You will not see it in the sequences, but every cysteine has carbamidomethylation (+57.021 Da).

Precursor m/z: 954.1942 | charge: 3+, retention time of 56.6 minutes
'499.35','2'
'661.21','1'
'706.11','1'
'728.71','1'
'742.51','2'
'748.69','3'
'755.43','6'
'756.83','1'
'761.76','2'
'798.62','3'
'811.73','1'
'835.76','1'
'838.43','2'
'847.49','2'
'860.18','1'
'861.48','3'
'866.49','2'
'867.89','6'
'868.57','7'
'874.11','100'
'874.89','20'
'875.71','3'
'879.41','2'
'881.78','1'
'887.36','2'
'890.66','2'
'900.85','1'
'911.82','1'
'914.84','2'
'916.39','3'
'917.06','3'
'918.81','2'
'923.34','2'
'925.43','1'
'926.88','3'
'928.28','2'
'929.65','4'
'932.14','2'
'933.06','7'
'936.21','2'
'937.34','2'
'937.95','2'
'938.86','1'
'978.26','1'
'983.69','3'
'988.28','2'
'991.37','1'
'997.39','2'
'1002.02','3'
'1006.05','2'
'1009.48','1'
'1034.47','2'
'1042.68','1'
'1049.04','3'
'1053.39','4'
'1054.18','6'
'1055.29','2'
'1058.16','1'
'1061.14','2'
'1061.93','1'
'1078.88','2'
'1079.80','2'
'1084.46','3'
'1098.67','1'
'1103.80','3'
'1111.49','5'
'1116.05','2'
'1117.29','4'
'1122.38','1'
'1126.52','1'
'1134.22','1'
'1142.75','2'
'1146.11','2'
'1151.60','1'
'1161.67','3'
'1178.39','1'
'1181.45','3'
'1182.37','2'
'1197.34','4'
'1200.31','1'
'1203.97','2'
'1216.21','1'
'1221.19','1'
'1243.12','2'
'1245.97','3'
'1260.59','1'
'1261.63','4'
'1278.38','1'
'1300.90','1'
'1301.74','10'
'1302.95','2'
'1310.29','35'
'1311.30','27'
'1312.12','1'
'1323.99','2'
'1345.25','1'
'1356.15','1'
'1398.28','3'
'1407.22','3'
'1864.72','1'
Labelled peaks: 499.35: y4, 755.43: y6, 983.69: y8, 1197.34: y19^2, 798.62: y19^3, 1310.29: y21^2, 874.11: y21^3, 1245.97: b20^2
First choice: LKPEYDIMCKVKSWVIDQKKPVR (prob. 0.99)
Modifications: only the fixed ones | Molecular formula: C130H214N34O34S2 | Explained intensity: 39% | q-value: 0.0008 | Organism: Homo sapiens | Precursor neutral mass: 2859.561 Da

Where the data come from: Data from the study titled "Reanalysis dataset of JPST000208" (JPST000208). Biological source: Homo sapiens. Sample details: material: cultured cells; health: colorectal cancer; mixed cell lines: SW480 (non-metastatic) and SW620 (metastatic). The protease used was trypsin. The experiment used LTQ Orbitrap Velos as its mass spectrometer. Fragment tolerance: 0.5 m/z.